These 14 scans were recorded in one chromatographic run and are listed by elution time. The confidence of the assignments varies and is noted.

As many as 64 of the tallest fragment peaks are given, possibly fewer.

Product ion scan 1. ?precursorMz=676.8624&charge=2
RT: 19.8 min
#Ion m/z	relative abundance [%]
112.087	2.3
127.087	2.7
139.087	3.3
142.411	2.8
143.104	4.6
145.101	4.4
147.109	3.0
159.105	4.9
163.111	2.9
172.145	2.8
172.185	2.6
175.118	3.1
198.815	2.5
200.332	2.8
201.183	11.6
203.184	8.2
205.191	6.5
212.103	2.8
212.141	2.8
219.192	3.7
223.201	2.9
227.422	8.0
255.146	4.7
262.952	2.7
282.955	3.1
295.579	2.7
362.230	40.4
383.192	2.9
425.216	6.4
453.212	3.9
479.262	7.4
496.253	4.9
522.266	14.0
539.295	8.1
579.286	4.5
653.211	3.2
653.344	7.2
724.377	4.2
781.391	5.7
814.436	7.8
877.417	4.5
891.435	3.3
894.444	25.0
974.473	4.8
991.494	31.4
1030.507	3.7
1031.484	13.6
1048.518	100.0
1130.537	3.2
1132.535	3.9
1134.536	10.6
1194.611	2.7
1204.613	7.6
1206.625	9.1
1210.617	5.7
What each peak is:
ion	m/z
y1+ +R	175.118
y5+	539.295
y7+ +GG	653.344
y8+ +A	724.377
y9+ +G	781.391
y10+ +P[+15.9949]	894.444
y11+ +P	991.494
y11++	496.253
b1+ +[+304.2054]-G	362.230
b7+	814.436
y2-NH3+	255.146
y4-NH3+	425.216
y5-NH3+	522.266
y6-NH3+	579.286
y10-NH3+	877.417
y11-NH3+	974.473
int GGP	212.103
int PP[+15.9949]GAGG	453.212
imm R-NH3	112.087
Candidate: [+304.2054]-GPP[+15.9949]GAGGPP[+15.9949]GPR, likely

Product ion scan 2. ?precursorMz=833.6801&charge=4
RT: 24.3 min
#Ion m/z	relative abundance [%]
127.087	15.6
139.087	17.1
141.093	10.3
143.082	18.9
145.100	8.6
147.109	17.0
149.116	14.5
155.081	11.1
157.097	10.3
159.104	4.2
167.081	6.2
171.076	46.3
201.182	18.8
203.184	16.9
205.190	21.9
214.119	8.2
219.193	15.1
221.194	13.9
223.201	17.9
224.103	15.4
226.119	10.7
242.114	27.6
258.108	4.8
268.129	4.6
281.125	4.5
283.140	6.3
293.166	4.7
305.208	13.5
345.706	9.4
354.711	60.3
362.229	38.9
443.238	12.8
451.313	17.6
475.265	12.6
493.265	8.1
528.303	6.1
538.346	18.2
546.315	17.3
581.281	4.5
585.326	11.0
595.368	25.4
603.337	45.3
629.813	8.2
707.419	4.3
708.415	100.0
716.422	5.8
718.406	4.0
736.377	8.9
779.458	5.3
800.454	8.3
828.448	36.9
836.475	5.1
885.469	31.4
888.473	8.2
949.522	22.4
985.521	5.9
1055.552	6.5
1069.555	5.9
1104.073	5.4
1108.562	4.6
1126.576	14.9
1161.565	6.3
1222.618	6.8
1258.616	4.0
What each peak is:
ion	m/z
y1+ +K[+304.2054]	451.313
y2+ +S	538.346
y3+ +G	595.368
y4+ +P[+15.9949]	708.415
y4++	354.711
y5+ +A	779.458
y6+ +G	836.475
y7+ +P[+15.9949]	949.522
y7++	475.265
y10+ +SGE	1222.618
b1+ +[+304.2054]-G	362.229
b3+ +PS	546.315
b4+ +G	603.337
b6+ +PQ	828.448
b7+ +G	885.469
b9+ +PS	1069.555
b10+ +G	1126.576
b17++	1055.552
y4-H2O++	345.706
b3-H2O+	528.303
b4-H2O+	585.326
b10-H2O+	1108.562
a6+	800.454
int GP-CO	127.087
int P[+15.9949]G-CO	143.082
int GP	155.081
int P[+15.9949]G	171.076
int PSG-H2O	224.103
int PQ	226.119
int PSG	242.114
int P[+15.9949]GS	258.108
int GPP[+15.9949]	268.129
int GPQ	283.140
int P[+15.9949]GP[+15.9949]K[+304.2054]	716.422
Candidate: [+304.2054]-GPSGPQGPSGPP[+15.9949]GP[+15.9949]K[+304.2054]GNSGEP[+15.9949]GAP[+15.9949]GSK[+304.2054], unlikely or [+304.2054]-GPSGPQGPSGP[+15.9949]P[+15.9949]GPK[+304.2054]GNSGEP[+15.9949]GAP[+15.9949]GSK[+304.2054], unlikely
The peaks do not settle the modification site.

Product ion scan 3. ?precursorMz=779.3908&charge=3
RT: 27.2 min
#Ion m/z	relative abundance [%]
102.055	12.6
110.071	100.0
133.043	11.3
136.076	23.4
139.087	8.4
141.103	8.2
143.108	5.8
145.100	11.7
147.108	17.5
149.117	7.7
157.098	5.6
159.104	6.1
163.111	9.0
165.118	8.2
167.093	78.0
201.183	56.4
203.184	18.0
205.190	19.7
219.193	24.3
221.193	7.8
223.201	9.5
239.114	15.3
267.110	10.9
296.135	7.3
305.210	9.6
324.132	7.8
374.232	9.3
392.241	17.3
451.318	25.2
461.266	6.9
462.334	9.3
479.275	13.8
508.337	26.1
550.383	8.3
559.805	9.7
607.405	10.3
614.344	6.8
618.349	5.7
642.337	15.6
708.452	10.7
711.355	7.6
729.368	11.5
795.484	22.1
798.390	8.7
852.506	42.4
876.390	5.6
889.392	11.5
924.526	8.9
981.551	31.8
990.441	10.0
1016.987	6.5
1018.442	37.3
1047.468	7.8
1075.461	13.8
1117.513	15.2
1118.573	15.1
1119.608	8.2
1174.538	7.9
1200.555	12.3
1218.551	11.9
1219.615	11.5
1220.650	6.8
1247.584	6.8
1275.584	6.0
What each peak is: none made
Candidate: none found

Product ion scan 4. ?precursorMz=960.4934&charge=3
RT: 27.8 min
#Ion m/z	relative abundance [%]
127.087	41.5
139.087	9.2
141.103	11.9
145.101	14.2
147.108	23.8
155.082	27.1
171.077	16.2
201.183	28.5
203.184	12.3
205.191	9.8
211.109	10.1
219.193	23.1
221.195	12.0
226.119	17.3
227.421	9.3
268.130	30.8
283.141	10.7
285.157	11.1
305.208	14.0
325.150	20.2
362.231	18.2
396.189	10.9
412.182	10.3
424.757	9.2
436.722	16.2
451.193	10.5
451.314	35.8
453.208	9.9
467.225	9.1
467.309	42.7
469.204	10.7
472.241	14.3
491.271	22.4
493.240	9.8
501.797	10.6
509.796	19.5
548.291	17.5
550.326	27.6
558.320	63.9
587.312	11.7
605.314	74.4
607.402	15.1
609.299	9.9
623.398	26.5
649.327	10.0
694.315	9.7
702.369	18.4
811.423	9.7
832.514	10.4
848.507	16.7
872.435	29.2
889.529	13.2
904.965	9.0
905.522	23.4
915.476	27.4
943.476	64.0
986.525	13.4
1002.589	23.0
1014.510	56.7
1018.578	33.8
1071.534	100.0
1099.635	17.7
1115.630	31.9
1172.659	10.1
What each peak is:
ion	m/z
y1+ +K[+304.2054]	451.314
y3+ +GV	607.402
y5+ +P[+15.9949]Q	848.507
y5++	424.757
y6+ +G	905.522
y7+ +P[+15.9949]	1018.578
y7++	509.796
y8+ +P	1115.630
y8++	558.320
y9+ +G	1172.659
y17++	904.965
b1+ +[+304.2054]-G	362.231
b2+ +E	491.271
b3+ +G	548.291
b4+ +G	605.314
b5+ +P	702.369
b7+ +P[+15.9949]G	872.435
b8+ +A	943.476
b9+ +A	1014.510
b10+ +G	1071.534
b4-H2O+	587.312
a8+	915.476
int GP-CO	127.087
int GP	155.082
int P[+15.9949]G	171.077
int AGP	226.119
int GPP[+15.9949]	268.130
int GGPP[+15.9949]	325.150
int P[+15.9949]GP[+15.9949]Q	412.182
int PP[+15.9949]GAAG	467.225
int P[+15.9949]GP[+15.9949]QG	469.204
int PAGPP[+15.9949]G	493.240
whole tag	305.208
Candidate: [+304.2054]-GEGGPP[+15.9949]GAAGPP[+15.9949]GGSGPAGPP[+15.9949]GP[+15.9949]QGVK[+304.2054], possible or [+304.2054]-GEGGPP[+15.9949]GAAGPP[+15.9949]GGSGPAGP[+15.9949]P[+15.9949]GPQGVK[+304.2054], unlikely
The peaks do not settle the modification site.

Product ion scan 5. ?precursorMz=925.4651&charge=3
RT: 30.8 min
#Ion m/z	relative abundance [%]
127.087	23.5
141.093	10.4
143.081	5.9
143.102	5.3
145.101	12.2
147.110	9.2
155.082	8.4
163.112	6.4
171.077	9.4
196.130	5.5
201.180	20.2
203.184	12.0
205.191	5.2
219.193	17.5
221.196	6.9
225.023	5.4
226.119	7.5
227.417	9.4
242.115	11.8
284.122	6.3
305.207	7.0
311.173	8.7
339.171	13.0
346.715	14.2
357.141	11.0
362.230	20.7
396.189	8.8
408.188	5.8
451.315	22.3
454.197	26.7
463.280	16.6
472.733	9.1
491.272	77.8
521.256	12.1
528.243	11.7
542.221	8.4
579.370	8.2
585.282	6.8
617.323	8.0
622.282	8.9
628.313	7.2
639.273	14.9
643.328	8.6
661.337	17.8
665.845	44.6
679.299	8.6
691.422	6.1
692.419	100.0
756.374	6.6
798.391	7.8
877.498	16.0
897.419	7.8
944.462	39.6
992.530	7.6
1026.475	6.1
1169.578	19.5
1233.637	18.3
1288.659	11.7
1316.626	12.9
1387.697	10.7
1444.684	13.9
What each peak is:
ion	m/z
y1+ +K[+304.2054]	451.315
y3+ +GA	579.370
y4+ +P[+15.9949]	692.419
y4++	346.715
y6+ +GQ	877.498
y7+ +D	992.530
y10+ +P[+15.9949]GA	1233.637
y10++	617.323
y11++ +P	665.845
b1+ +[+304.2054]-G	362.230
b2+ +E	491.272
b4+ +P[+15.9949]G	661.337
b7+ +P[+15.9949]P[+15.9949]G	944.462
b10+ +PAG	1169.578
b11+ +F	1316.626
b12+ +A	1387.697
b13+ +G	1444.684
b4-H2O+	643.328
b5-H2O+	756.374
a2+	463.280
int GP-CO	127.087
int P[+15.9949]G-CO	143.081
int GP	155.082
int P[+15.9949]G	171.077
int GPA	226.119
int P[+15.9949]GP[+15.9949]	284.122
int P[+15.9949]GAD	357.141
Candidate: [+304.2054]-GEP[+15.9949]GP[+15.9949]P[+15.9949]GPAGFAGPP[+15.9949]GADGQP[+15.9949]GAK[+304.2054], likely

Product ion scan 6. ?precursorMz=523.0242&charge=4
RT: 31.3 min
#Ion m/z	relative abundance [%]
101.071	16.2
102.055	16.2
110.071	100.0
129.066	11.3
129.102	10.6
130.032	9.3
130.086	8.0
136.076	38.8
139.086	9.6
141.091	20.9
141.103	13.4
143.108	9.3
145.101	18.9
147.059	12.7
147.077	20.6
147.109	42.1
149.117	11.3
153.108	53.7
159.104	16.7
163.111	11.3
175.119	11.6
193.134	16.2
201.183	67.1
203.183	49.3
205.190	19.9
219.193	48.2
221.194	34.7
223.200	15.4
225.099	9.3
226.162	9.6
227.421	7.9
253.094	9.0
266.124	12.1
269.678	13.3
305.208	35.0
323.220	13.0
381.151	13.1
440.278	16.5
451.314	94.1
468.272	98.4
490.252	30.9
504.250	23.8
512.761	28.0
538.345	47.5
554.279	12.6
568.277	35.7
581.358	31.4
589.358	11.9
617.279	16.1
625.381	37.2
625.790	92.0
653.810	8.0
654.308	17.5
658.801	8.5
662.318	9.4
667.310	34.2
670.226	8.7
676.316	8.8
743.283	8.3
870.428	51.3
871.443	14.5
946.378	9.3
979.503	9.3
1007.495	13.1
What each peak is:
ion	m/z
y1+ +K[+304.2054]	451.314
y1++	226.162
y2+ +S	538.345
y2++	269.678
y3+ +S	625.381
b1+ +[+304.2054]-Y	468.272
b2+ +I	581.358
b4+ +C[+71.0371]D	870.428
b5+ +H	1007.495
b5++	504.250
b6++ +Q	568.277
b7++ +D	625.790
b8++ +T	676.316
b7-NH3++	617.279
b8-H2O++	667.310
a1+	440.278
int DH-CO	225.099
int DH	253.094
int HQ	266.124
int DHQ	381.151
imm Q	101.071
imm H	110.071
imm Y	136.076
Candidate: [+304.2054]-YIC[+71.0371]DHQDTLSSK[+304.2054], likely

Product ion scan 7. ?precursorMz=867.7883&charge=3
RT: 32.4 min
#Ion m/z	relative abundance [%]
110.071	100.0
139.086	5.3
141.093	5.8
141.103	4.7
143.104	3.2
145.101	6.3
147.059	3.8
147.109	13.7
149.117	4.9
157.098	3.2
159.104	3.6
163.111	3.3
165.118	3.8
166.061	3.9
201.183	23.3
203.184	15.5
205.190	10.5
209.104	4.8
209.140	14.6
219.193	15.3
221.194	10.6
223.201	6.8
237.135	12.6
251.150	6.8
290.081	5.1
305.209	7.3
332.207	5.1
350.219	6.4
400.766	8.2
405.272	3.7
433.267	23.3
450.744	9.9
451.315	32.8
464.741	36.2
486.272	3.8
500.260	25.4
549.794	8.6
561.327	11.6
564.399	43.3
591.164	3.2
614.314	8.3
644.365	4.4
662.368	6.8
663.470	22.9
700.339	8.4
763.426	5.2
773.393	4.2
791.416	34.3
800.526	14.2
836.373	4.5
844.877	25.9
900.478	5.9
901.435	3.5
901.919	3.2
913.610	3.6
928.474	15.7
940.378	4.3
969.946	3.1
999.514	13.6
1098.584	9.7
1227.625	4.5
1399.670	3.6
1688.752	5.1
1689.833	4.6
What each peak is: none made
Candidate: no reliable match

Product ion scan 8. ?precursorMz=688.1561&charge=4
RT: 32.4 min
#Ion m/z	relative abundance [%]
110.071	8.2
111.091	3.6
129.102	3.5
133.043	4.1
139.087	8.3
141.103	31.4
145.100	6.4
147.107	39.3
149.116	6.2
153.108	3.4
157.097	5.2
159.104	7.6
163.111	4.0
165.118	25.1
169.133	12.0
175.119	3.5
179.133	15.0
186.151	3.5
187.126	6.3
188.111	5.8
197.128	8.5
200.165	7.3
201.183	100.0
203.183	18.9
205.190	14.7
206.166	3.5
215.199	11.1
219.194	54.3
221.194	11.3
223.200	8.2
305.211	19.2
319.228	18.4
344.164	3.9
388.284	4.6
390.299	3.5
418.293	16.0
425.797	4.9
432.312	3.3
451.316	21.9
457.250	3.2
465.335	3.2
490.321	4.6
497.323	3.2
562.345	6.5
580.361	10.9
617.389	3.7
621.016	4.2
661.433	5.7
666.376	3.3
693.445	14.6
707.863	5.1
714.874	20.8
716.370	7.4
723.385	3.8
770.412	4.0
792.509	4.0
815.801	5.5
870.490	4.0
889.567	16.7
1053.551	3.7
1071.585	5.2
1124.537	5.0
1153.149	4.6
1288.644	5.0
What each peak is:
ion	m/z
y1+ +K[+304.2054]	451.316
y2+ +E	580.361
y3+ +L	693.445
y4+ +V	792.509
y5+ +P	889.567
y6++ +K[+304.2054]	661.433
b1+ +[+304.2054]-L	418.293
b2++ +K[+304.2054]	425.797
b3++ +E	490.321
b6++ +C[+71.0371]C[+57.0215]D	714.874
b7+++ +K[+304.2054]	621.016
y2-H2O+	562.345
a1+	390.299
imm C(cam)	133.043
whole tag	305.211
Candidate: [+304.2054]-LK[+304.2054]EC[+71.0371]C[+57.0215]DK[+304.2054]PVLEK[+304.2054], likely

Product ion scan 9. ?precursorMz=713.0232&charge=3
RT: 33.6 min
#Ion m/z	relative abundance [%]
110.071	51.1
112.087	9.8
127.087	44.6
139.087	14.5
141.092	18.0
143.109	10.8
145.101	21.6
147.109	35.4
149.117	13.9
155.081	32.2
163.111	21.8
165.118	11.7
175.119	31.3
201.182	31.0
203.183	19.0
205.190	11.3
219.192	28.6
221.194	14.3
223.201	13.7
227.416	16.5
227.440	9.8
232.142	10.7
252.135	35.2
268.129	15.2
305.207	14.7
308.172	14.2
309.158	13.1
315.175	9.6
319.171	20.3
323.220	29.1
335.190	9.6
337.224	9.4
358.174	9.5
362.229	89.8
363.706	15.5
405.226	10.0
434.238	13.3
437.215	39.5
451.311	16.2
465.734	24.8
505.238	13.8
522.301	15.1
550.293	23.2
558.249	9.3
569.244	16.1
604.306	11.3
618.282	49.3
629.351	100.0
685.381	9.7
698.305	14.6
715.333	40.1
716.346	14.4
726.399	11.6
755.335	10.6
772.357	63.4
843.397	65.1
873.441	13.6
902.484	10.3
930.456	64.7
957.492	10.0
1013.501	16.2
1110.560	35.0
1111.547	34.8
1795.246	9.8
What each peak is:
ion	m/z
y1+ +R	175.119
y2+ +G	232.142
y3+ +S	319.171
y5+ +GE	505.238
y6+ +P[+15.9949]	618.282
y7+ +P	715.333
y7++	358.174
y8+ +G	772.357
y9+ +A	843.397
y11+ +GL	1013.501
y12+ +P	1110.560
y13++ +P	604.306
b1+ +[+304.2054]-G	362.229
b4+ +PP[+15.9949]G	629.351
b5+ +P	726.399
b6+ +M[+15.9949]	873.441
b7+ +G	930.456
y7-NH3+	698.305
y8-NH3+	755.335
int GP-CO	127.087
int GP	155.081
int GPP	252.135
int PP[+15.9949]G	268.129
int GPPG	309.158
imm R-NH3	112.087
Candidate: [+304.2054]-GPP[+15.9949]GPM[+15.9949]GPPGLAGPP[+15.9949]GESGR, likely

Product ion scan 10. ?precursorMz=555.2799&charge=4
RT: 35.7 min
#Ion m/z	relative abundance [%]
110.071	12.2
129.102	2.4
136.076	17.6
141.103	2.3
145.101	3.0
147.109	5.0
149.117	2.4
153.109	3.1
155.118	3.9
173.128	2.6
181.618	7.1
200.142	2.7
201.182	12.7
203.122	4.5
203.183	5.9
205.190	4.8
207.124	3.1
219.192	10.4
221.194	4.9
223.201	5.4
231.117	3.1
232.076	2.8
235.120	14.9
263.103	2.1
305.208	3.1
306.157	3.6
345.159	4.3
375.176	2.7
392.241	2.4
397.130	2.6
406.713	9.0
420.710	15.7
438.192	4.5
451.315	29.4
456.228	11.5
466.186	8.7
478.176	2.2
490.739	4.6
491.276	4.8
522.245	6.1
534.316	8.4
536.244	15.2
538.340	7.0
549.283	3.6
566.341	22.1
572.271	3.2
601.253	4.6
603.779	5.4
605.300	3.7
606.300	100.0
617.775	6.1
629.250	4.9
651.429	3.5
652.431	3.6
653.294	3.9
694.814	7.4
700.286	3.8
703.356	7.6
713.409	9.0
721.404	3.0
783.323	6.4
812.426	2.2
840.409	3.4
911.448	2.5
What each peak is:
ion	m/z
y1+ +K[+304.2054]	451.315
y2+ +D	566.341
y3+ +F	713.409
b1+ +[+304.2054]-E[+57.0215]	491.276
b2+ +D	606.300
b3+ +P	703.356
b4+ +H	840.409
b4++	420.710
b5+ +A	911.448
b5++	456.228
b6++ +C[+57.0215]	536.244
b7++ +Y	617.775
b8++ +A	653.294
b9-H2O++	694.814
int PH-CO	207.124
int AC[+57.0215]	232.076
int PH	235.120
int FD	263.103
int PHA	306.157
int PHAC[+57.0215]	466.186
int PHAC[+57.0215]Y	629.250
int PHAC[+57.0215]YA	700.286
imm H	110.071
imm Y	136.076
Candidate: [+304.2054]-E[+57.0215]DPHAC[+57.0215]YATVFDK[+304.2054], likely

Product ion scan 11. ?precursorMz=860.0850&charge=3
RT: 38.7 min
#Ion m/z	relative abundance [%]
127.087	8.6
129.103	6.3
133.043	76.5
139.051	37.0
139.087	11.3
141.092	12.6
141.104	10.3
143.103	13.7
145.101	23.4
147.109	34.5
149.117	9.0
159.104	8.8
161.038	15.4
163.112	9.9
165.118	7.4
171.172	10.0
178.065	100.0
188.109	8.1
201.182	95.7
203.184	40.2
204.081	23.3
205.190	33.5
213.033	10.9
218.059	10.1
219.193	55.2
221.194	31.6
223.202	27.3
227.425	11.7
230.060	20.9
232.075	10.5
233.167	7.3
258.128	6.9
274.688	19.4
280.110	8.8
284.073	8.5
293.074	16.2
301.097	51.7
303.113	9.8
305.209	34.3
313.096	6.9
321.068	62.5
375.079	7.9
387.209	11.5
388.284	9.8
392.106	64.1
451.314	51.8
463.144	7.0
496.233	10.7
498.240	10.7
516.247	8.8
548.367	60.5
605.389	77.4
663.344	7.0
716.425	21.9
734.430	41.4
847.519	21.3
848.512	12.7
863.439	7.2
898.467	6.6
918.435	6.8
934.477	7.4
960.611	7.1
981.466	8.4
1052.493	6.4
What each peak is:
ion	m/z
y1+ +K[+304.2054]	451.314
y2+ +P	548.367
y2++	274.688
y3+ +G	605.389
y4+ +E	734.430
y5+ +L	847.519
y6+ +L	960.611
b2+ +C[+57.0215]C[+57.0215]	321.068
b3+ +A	392.106
b4+ +A	463.144
y4-H2O+	716.425
a1+	133.043
a2+	293.074
int C[+57.0215]AA	303.113
whole tag	305.209
Candidate: C[+57.0215]C[+57.0215]AADDK[+304.2054]EGC[+57.0215]FLLEGPK[+304.2054], confident
Calculated mass: 2577.2487 Da; Precursor error: -6.0 ppm; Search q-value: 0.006

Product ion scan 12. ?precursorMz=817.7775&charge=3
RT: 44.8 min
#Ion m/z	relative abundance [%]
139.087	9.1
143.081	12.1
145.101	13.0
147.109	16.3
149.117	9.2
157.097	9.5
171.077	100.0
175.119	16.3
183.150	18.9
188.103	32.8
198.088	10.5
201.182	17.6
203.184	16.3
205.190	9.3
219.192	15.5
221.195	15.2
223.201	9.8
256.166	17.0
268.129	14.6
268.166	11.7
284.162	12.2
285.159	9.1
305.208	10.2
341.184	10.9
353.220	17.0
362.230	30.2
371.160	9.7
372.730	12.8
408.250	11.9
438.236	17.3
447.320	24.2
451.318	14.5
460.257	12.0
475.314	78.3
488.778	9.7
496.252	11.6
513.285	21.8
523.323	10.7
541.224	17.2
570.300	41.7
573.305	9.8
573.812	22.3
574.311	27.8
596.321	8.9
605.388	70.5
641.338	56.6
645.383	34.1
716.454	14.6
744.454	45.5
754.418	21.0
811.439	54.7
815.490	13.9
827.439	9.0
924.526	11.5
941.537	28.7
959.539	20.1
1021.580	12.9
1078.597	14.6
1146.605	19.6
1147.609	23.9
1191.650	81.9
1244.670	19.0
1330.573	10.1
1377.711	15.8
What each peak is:
ion	m/z
y1+ +R	175.119
y5+	513.285
y6+ +G	570.300
y7+ +A	641.338
y8+ +I	754.418
y9+ +G	811.439
y10+ +L	924.526
b1+ +[+304.2054]-G	362.230
b2+ +L	475.314
b4+ +P[+15.9949]G	645.383
b5+ +V	744.454
b6+ +A	815.490
b8+ +GS	959.539
b11+ +VGE	1244.670
y5-NH3+	496.252
b8-H2O+	941.537
a2+	447.320
a5+	716.454
int GPP[+15.9949]	268.129
Candidate: [+304.2054]-GLP[+15.9949]GVAGSVGEP[+15.9949]GP[+15.9949]LGIAGPP[+15.9949]GAR, likely

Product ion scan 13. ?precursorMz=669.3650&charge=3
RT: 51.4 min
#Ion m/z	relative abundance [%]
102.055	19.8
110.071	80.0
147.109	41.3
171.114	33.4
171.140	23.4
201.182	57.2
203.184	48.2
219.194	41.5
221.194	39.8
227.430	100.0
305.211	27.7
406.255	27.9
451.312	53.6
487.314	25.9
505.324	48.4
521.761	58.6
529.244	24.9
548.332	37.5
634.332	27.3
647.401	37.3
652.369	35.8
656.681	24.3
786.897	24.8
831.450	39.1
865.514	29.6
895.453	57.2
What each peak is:
ion	m/z
y1+ +K[+304.2054]	451.312
y2+ +D[-18.0106]	548.332
y3+ +V	647.401
y5+ +AF	865.514
b1+ +[+304.2054]-T	406.255
b2+ +V	505.324
b3+ +M[+15.9949]	652.369
b5+ +EN	895.453
b2-H2O+	487.314
b5-CH4SO+	831.450
imm E	102.055
whole tag	305.211
Candidate: [+304.2054]-TVM[+15.9949]ENFVAFVD[-18.0106]K[+304.2054], probable
Calculated mass: 2005.0804 Da; Precursor error: -3.6 ppm; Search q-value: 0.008

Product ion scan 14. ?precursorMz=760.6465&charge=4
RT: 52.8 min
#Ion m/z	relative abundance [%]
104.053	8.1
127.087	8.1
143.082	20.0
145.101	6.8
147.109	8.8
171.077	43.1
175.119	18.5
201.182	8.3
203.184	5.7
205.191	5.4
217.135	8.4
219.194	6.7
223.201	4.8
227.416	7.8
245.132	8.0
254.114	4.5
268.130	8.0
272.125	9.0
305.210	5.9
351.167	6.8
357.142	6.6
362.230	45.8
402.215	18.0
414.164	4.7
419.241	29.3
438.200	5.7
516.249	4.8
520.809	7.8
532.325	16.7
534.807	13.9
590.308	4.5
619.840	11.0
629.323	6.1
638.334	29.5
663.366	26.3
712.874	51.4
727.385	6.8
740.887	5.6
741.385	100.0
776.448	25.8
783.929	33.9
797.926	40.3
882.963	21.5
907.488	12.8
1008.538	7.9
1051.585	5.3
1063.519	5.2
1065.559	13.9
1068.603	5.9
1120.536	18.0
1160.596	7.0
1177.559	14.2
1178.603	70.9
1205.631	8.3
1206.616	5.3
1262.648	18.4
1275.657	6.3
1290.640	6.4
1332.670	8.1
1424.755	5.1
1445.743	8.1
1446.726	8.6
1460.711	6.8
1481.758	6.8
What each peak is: none made
Candidate: unidentified

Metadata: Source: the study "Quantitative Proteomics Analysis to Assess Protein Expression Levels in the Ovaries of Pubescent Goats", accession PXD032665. Sample from Capra hircus. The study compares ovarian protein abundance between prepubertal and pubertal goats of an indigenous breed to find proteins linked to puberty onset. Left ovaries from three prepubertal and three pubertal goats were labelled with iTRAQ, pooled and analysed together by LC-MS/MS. Experimental condition: strain: Anhui white goat; material: ovary; itraq mix: prepubertal and pubertal ovaries. The digesting enzyme was trypsin. For these measurements the instrument was Q Exactive HF.